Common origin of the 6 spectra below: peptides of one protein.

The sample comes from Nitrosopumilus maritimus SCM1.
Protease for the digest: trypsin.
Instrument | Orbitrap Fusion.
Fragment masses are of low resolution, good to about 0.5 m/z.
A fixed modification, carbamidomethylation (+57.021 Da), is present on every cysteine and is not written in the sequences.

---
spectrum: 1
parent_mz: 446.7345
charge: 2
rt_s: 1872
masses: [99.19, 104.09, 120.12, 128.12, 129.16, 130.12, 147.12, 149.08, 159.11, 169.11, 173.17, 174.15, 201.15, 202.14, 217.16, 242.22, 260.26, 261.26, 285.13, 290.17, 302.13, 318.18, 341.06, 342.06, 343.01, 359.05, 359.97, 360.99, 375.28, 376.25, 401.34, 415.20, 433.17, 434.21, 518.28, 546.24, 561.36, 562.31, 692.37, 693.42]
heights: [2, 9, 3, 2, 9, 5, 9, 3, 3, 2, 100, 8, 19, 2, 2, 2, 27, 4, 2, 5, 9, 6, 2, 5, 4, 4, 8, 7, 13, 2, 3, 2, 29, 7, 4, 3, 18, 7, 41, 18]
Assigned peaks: 147.12 [y1+ +K] | 260.26 [y2+ +I] | 375.28 [y3+ +D] | 561.36 [y4+ +W] | 692.37 [y5+ +M] | 201.15 [b2+ +SL] | 518.28 [b4+ +MW] | 129.16 [y1-H2O+] | 242.22 [y2-H2O+] | 173.17 [a2+] | 104.09 [Imm-M] | 159.11 [Imm-W] | 376.25 [y3+ isotope] | 562.31 [y4+ isotope] | 693.42 [y5+ isotope]
Proposed peptide: SLMWDIK
Conf.: 99%

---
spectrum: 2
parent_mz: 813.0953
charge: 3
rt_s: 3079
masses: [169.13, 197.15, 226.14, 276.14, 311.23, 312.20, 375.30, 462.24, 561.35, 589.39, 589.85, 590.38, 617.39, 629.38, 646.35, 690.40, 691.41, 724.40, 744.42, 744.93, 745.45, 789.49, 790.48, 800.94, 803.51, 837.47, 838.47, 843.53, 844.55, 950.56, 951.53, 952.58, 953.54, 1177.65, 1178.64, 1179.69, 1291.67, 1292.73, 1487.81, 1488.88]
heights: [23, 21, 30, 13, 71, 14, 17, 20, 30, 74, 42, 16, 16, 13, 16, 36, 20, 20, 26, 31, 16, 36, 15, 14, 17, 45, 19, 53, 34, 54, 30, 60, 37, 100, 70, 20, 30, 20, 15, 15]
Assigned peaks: 276.14 [y2+ +EK] | 375.30 [y3+ +V] | 690.40 [y6+ +ESV] | 789.49 [y7+ +V] | 952.58 [y8+ +Y] | 1177.65 [y10+ +PQ] | 589.39 [y10++] | 1291.67 [y11+ +N] | 646.35 [y11++] | 1487.81 [y13+ +PV] | 744.42 [y13++] | 800.94 [y14++ +L] | 462.24 [b4+] | 724.40 [b6+ +VY] | 837.47 [b7+ +L] | 950.56 [b8+ +L] | 561.35 [y5+ or b5+] | 691.41 [y6+ isotope] | 790.48 [y7+ isotope] | 838.47 [b7+ isotope] | 951.53 [b8+ isotope] | 953.54 [y8+ isotope] | 1178.64 [y10+ isotope] | 1292.73 [y11+ isotope] | 1488.88 [y13+ isotope]
Proposed peptide: FADQVYLLPVNPQYVESVVEK
Conf.: 99%

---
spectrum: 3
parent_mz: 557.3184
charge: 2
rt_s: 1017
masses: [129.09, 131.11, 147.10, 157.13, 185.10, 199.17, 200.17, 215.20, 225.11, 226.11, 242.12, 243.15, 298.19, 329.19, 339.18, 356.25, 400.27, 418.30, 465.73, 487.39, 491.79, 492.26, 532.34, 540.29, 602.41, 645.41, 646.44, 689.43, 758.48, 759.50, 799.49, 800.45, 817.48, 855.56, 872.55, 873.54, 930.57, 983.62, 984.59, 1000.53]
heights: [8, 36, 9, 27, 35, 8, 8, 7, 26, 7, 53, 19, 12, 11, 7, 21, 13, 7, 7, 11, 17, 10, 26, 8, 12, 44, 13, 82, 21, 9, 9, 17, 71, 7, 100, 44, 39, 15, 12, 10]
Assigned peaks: 147.10 [y1+ +K] | 418.30 [y4+ +AEA] | 532.34 [y5+ +N] | 645.41 [y6+ +L] | 758.48 [y7+ +I] | 872.55 [y8+ +N] | 1000.53 [y9+ +Q] | 242.12 [b2+ +IQ] | 356.25 [b3+ +N] | 129.09 [y1-H2O+] | 200.17 [y2-H2O+] | 329.19 [y3-H2O+] | 400.27 [y4-H2O+] | 855.56 [y8-NH3+] | 983.62 [y9-NH3+] | 491.79 [y9-H2O++] | 225.11 [b2-NH3+] | 339.18 [b3-NH3+] | 646.44 [y6+ isotope] | 759.50 [y7+ isotope] | 873.54 [y8+ isotope] | 984.59 [y9-NH3+ isotope]
Proposed peptide: IQNILNAEAK
Conf.: 99%

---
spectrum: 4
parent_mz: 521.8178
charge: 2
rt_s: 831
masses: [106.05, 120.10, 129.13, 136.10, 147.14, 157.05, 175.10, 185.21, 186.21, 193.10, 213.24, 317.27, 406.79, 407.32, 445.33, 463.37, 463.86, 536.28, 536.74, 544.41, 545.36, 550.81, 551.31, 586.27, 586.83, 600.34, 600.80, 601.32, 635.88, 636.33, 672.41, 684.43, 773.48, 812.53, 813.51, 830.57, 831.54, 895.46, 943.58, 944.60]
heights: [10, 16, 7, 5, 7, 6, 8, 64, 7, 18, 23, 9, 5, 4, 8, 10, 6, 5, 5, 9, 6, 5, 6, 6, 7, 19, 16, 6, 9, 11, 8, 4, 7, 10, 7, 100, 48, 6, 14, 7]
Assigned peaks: 147.14 [y1+ +K] | 317.27 [y3+ +GI] | 445.33 [y4+ +Q] | 544.41 [y5+ +V] | 672.41 [y6+ +Q] | 773.48 [y7+ +T] | 830.57 [y8+ +G] | 943.58 [y9+ +L] | 213.24 [b2+ +VL] | 129.13 [y1-H2O+] | 812.53 [y8-H2O+] | 406.79 [y8-H2O++] | 463.37 [y9-H2O++] | 185.21 [a2+] | 831.54 [y8+ isotope] | 944.60 [y9+ isotope]
Proposed peptide: VLGTQVQGIK
Conf.: 99%

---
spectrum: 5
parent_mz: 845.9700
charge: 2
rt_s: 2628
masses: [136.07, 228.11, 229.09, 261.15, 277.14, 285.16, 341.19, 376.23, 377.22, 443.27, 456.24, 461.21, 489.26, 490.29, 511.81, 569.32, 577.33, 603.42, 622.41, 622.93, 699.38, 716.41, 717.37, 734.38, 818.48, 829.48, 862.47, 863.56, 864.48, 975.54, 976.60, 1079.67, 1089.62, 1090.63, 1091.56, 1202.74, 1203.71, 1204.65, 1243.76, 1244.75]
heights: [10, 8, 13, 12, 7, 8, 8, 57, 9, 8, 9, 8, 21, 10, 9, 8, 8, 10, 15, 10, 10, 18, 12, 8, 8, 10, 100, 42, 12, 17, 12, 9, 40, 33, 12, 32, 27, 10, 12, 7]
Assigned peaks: 490.29 [y4+] | 577.33 [y5+ +S] | 862.47 [y8+ +PST] | 975.54 [y9+ +I] | 1089.62 [y10+ +N] | 1202.74 [y11+ +I] | 229.09 [b2+ +ID] | 376.23 [b3+ +F] | 489.26 [b4+ +I] | 716.41 [b6+ +IN] | 829.48 [b7+ +I] | 699.38 [b6-NH3+] | 461.21 [a4+] | 377.22 [b3+ isotope] | 863.56 [y8+ isotope] | 976.60 [y9+ isotope] | 1090.63 [y10+ isotope] | 1203.71 [y11+ isotope]
Proposed peptide: IDFIINIPSTSTIEK
Conf.: 99%

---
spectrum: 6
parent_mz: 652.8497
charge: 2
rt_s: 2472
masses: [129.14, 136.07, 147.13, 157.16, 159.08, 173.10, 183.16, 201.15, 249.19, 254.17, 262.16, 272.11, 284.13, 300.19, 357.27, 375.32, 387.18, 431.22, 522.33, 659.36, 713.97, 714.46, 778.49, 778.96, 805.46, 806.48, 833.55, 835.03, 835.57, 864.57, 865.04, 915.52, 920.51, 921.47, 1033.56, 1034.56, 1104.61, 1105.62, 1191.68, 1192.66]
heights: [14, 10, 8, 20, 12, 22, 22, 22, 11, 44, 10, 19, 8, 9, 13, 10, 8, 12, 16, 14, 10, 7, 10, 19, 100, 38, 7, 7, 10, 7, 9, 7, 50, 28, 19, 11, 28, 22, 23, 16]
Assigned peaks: 147.13 [y1+ +K] | 262.16 [y2+ +D] | 375.32 [y3+ +I] | 522.33 [y4+ +F] | 805.46 [y6+ +PW] | 920.51 [y7+ +D] | 1033.56 [y8+ +I] | 1104.61 [y9+ +A] | 1191.68 [y10+ +S] | 201.15 [b2+ +LS] | 272.11 [b3+ +A] | 129.14 [y1-H2O+] | 183.16 [b2-H2O+] | 254.17 [b3-H2O+] | 173.10 [a2+] | 357.27 [a4+ or y3-H2O+] | 159.08 [Imm-W] | 806.48 [y6+ isotope] | 921.47 [y7+ isotope] | 1034.56 [y8+ isotope] | 1105.62 [y9+ isotope] | 1192.66 [y10+ isotope]
Proposed peptide: LSAIDPWFIDK
Conf.: 99%

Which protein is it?
Carbamoyl phosphate synthase arginine-specific large chain (Nmar_1085, A9A4K3).

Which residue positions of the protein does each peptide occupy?
FADQVYLLPVNPQYVESVVEK (60-80), VLGTQVQGIK (115-124), LSAIDPWFIDK (453-463), IQNILNAEAK (464-473), SLMWDIK (482-488), IDFIINIPSTSTIEK (1010-1024).

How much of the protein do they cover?
Together they cover 74 out of 1080 residues (7%).